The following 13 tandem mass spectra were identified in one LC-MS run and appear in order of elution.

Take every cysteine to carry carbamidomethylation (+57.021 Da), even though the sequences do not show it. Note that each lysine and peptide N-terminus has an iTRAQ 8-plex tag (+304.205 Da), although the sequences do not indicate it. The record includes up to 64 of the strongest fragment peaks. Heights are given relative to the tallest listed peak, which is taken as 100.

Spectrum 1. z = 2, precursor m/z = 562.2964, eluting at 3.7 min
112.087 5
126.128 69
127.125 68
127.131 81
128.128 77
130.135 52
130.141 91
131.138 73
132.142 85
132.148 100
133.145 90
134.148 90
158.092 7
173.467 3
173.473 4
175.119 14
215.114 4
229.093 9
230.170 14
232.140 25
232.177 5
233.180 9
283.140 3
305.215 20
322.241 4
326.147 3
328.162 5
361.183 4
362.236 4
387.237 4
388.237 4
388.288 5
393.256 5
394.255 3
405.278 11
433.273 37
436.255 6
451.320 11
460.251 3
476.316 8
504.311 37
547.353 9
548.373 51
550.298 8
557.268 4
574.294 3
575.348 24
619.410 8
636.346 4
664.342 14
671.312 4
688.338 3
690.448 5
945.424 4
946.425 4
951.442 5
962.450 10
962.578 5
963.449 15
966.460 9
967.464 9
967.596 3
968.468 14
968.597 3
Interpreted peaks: 232.14 = y2 | 305.22 = whole tag | 175.12 = y1 | 664.34 = b3 | 550.30 = b2 | 158.09 = y1-NH3 | 436.26 = b1 | 112.09 = immonium R-NH3 | 215.11 = y2-NH3 | 636.35 = a3 | 557.27 = y5-NH3 | 361.18 = y3 | 671.31 = y6-NH3 | 574.29 = y5 | 688.34 = y6 | 460.25 = y4
Match: MNNVEGR (0.90)

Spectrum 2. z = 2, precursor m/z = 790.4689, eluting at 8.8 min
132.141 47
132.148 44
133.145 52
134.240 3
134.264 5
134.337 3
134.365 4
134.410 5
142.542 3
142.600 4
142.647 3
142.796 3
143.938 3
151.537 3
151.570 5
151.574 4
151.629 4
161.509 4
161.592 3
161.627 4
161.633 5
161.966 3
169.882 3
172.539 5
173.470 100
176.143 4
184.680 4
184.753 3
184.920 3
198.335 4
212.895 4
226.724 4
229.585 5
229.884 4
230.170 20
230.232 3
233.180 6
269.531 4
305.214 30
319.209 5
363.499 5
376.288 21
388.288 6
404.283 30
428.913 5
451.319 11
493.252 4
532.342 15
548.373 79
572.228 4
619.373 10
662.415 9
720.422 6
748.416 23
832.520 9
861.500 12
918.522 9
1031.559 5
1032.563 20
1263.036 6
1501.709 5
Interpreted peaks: 548.37 = y2 | 404.28 = b1 | 305.21 = whole tag | 748.42 = b4 | 376.29 = a1 | 1032.56 = b7 | 532.34 = b2 | 861.50 = b5 | 451.32 = y1 | 619.37 = b3 | 832.52 = y5 | 918.52 = b6 | 662.42 = y3 | 720.42 = a4
Match: VQSELGNPK (0.99)

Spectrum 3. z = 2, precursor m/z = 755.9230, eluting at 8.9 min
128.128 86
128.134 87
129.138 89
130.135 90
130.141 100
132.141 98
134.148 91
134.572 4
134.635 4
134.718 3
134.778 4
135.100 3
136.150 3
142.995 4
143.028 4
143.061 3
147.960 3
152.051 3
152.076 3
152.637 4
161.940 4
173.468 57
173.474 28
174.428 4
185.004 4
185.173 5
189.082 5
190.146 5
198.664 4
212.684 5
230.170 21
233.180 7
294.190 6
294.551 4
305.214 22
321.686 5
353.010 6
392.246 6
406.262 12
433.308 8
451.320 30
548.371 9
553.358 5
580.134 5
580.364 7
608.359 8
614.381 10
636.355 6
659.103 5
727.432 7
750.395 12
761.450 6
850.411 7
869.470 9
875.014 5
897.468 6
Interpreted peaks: 451.32 = y1 | 305.21 = whole tag | 406.26 = b1 | 750.40 = b4 | 614.38 = y2 | 869.47 = a5 | 433.31 = y1-H2O | 608.36 = a3 | 761.45 = y3 | 897.47 = b5 | 636.36 = b3
Match: TTENFYK (0.90)

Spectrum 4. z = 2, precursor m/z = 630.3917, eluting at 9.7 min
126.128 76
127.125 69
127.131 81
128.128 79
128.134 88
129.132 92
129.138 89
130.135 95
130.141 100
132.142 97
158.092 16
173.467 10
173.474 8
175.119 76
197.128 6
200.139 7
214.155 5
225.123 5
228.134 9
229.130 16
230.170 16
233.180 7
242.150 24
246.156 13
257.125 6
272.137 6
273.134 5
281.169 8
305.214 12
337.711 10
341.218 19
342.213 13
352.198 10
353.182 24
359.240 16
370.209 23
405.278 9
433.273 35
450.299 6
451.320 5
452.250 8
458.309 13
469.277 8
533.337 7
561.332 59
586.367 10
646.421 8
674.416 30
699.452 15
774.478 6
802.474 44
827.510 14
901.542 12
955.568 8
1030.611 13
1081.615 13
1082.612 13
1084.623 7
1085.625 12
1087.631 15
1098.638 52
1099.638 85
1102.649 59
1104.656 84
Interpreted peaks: 175.12 = y1 | 561.33 = b2 | 802.47 = b4 | 433.27 = b1 | 674.42 = b3 | 370.21 = int. QLQ | 341.22 = int. LQV | 158.09 = y1-NH3 | 359.24 = y3 | 229.13 = y2-NH3 | 699.45 = y6 | 827.51 = y7 | 342.21 = y3-NH3 | 246.16 = y2 | 458.31 = y4 | 901.54 = b5 | 305.21 = whole tag | 586.37 = y5 | 405.28 = a1 | 646.42 = a3 | 469.28 = int. QLQV | 533.34 = a2 | 774.48 = a4
Match: QQLQVLAR (0.99)

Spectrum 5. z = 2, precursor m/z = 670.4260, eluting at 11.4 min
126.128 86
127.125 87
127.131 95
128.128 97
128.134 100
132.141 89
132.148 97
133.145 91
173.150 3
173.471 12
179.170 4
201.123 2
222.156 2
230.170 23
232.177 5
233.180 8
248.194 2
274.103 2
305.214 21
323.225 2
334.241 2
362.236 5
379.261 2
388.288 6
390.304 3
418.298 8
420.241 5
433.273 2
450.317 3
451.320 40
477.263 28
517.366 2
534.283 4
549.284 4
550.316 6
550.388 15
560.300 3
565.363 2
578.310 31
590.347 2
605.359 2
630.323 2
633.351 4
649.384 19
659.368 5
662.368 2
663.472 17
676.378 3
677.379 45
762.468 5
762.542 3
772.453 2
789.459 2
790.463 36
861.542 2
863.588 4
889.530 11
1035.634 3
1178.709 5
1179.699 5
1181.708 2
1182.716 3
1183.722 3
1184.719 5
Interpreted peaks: 677.38 = b4 | 451.32 = y1 | 790.46 = b5 | 578.31 = b3 | 477.26 = b2 | 305.21 = whole tag | 649.38 = a4 | 663.47 = y3 | 550.39 = y2 | 889.53 = b6 | 550.32 = a3 | 762.47 = a5 | 362.24 = b1 | 659.37 = b4-H2O | 863.59 = y5 | 560.30 = b3-H2O | 762.54 = y4 | 334.24 = a1 | 861.54 = a6 | 772.45 = b5-H2O
Match: GDTVLVK (0.99)

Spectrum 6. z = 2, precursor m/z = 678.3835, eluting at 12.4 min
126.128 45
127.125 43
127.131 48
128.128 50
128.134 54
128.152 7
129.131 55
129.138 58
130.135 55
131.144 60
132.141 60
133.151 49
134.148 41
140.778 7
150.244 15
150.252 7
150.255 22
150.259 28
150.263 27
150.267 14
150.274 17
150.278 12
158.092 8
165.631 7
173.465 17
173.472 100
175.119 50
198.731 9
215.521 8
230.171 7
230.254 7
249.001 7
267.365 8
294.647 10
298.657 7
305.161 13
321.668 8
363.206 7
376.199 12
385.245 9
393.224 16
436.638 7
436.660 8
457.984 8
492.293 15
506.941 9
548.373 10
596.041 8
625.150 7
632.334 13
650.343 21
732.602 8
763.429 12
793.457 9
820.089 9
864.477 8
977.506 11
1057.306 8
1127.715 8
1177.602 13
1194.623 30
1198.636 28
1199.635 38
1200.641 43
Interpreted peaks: 175.12 = y1 | 650.34 = b4 | 393.22 = y3 | 492.29 = y4 | 632.33 = b4-H2O | 305.16 = y2-NH3 | 376.20 = y3-NH3 | 763.43 = b5 | 977.51 = y9-NH3 | 793.46 = y7 | 158.09 = y1-NH3 | 864.48 = b6
Match: GNSSLTVAFR (0.90)

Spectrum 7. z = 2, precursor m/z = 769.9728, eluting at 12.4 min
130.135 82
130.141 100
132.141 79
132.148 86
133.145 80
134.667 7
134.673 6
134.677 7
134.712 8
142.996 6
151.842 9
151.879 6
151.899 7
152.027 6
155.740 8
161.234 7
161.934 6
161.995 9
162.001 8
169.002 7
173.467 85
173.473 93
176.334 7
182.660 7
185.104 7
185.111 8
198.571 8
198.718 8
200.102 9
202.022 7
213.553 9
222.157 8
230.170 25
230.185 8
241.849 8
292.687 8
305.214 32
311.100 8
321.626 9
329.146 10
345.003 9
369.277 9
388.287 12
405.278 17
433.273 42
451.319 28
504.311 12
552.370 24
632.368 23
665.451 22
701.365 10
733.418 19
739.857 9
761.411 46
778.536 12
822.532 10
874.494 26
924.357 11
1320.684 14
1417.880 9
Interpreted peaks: 761.41 = b4 | 433.27 = b1 | 305.21 = whole tag | 451.32 = y1 | 874.49 = b5 | 552.37 = y2 | 632.37 = b3 | 665.45 = y3 | 733.42 = a4 | 405.28 = a1 | 504.31 = b2 | 778.54 = y4 | 329.15 = int. AQE
Match: QAQEILTK (0.99)

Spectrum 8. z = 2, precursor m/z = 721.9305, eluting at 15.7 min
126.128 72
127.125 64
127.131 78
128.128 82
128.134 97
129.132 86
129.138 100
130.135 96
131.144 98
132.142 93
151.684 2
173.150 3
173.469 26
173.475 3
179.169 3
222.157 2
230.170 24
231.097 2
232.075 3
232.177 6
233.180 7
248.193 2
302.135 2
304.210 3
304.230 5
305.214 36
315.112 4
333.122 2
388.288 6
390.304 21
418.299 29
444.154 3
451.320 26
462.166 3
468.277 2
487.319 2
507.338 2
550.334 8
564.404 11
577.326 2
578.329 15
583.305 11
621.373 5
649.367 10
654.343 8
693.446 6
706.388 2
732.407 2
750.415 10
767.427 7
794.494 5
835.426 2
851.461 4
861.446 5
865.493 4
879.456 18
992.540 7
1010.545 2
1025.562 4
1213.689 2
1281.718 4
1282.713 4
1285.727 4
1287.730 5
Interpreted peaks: 305.21 = whole tag | 418.30 = b1 | 451.32 = y1 | 390.30 = a1 | 879.46 = b5 | 578.33 = b2 | 564.40 = y2 | 750.42 = b4 | 649.37 = b3 | 550.33 = a2 | 992.54 = b6 | 693.45 = y3 | 794.49 = y4 | 621.37 = a3 | 861.45 = b5-H2O | 1025.56 = y6 | 851.46 = a5 | 732.41 = b4-H2O
Match: LCATELK (0.90)

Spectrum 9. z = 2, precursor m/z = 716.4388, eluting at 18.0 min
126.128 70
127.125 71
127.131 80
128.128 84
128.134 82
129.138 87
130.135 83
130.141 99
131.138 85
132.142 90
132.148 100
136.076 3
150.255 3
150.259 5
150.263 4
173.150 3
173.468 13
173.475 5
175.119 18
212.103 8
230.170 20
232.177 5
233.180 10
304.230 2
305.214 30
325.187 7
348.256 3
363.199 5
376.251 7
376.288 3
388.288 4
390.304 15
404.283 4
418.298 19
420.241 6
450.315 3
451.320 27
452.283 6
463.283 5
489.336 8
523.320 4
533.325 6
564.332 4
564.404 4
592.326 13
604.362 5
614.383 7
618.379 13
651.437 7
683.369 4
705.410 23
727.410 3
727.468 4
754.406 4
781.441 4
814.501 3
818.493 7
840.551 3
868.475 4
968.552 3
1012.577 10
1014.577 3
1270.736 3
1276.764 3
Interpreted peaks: 305.21 = whole tag | 451.32 = y1 | 418.30 = b1 | 390.30 = a1 | 618.38 = b3 | 489.34 = b2 | 651.44 = y3 | 564.40 = y2 | 781.44 = b4 | 868.48 = b5 | 1014.58 = y6 | 814.50 = y4 | 136.08 = immonium Y
Match: IAEYSLK (0.90)

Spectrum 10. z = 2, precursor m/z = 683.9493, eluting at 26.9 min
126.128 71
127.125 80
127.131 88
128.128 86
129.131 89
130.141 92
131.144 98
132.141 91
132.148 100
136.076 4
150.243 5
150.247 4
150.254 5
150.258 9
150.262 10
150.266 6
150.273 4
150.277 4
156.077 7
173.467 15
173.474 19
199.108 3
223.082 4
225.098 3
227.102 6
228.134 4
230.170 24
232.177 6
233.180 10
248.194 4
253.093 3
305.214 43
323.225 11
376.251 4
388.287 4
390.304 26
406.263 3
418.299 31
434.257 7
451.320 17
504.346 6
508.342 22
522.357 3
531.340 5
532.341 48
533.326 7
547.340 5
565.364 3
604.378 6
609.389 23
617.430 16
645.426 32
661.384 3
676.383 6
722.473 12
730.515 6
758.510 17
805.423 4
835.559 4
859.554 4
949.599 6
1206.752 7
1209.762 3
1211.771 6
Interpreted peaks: 532.34 = b2 | 305.21 = whole tag | 645.43 = b3 | 418.30 = b1 | 390.30 = a1 | 609.39 = y3 | 508.34 = y2 | 451.32 = y1 | 758.51 = b4 | 617.43 = a3 | 722.47 = y4 | 730.52 = a4 | 504.35 = a2 | 949.60 = y6 | 835.56 = y5 | 859.55 = b5
Match: LNLLTGK (0.99)

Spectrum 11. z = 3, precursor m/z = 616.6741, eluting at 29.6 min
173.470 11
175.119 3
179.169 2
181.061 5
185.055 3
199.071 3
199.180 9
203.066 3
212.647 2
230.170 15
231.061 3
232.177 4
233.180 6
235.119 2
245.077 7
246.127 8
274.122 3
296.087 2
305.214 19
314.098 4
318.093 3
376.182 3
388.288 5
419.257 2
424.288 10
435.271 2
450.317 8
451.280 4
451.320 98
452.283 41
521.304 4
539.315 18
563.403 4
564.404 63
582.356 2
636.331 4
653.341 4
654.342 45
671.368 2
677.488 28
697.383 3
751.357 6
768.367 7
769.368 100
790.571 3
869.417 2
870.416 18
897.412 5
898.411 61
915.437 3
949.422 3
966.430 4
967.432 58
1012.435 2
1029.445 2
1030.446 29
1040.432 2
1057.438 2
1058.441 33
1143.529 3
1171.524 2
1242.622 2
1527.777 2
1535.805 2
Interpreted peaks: 769.37 = b4 | 451.32 = y1 | 564.40 = y2 | 898.41 = b5 | 654.34 = b3 | 452.28 = b1 | 1058.44 = b6 | 1030.45 = a6 | 677.49 = y3 | 305.21 = whole tag | 870.42 = a5 | 539.32 = b2 | 424.29 = a1 | 246.13 = int. CI-CO | 245.08 = int. DE | 751.36 = b4-H2O | 521.30 = b2-H2O | 636.33 = b3-H2O | 231.06 = int. DD | 185.06 = int. SD-H2O | 1143.53 = a7 | 318.09 = int. SDD | 790.57 = y4 | 203.07 = int. SD | 274.12 = int. CI | 1171.52 = b7 | 1040.43 = b6-H2O
Match: FSDDECILIK (0.99)

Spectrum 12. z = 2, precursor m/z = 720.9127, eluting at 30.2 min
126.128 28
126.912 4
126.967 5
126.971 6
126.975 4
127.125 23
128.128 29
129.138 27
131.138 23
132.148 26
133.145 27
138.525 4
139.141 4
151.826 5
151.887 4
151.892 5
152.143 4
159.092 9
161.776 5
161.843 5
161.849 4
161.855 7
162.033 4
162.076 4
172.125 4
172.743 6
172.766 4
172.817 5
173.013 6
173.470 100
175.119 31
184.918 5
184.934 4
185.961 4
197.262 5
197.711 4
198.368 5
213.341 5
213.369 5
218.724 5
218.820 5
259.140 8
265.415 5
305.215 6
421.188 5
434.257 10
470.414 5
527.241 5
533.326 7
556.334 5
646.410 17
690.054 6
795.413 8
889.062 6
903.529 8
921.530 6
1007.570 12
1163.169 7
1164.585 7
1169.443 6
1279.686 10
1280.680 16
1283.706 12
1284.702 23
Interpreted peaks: 175.12 = y1 | 646.41 = b3 | 1007.57 = y8 | 434.26 = b1 | 159.09 = immonium W | 259.14 = y2-NH3 | 795.41 = y6 | 903.53 = b5 | 533.33 = b2 | 305.22 = whole tag
Match: EVIWAYVTR (0.99)

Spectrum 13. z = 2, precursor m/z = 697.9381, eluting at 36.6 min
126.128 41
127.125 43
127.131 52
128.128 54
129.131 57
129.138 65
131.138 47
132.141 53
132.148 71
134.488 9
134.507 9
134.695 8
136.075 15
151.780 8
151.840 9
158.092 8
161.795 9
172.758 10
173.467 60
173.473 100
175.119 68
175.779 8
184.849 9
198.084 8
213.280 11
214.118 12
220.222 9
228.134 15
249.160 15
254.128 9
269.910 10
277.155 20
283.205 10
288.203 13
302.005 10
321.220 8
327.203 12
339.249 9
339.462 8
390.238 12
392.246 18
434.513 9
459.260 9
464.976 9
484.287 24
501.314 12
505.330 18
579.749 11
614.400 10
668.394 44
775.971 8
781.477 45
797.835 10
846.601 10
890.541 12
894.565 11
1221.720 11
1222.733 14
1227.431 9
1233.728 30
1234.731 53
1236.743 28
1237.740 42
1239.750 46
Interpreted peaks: 175.12 = y1 | 781.48 = b4 | 668.39 = b3 | 484.29 = y4-NH3 | 392.25 = b1 | 505.33 = b2 | 136.08 = immonium Y | 288.20 = y2 | 501.31 = y4 | 890.54 = y7 | 894.57 = b5 | 614.40 = y5 | 158.09 = y1-NH3
Match: SIYILNVIR (0.99)

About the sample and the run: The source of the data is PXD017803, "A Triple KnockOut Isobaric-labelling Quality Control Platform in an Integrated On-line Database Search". The analysed material came from Saccharomyces cerevisiae. The study presents a quality control platform for isobaric-tag (TMTpro) quantification built on a Triple Knock-Out yeast digest standard, in which knockout channels reveal ratio compression from ion interference. Labelled standard digests are acquired with different acquisition methods to compare interference and instrument performance. The digesting enzyme was trypsin. For these spectra the fragmentation method was HCD.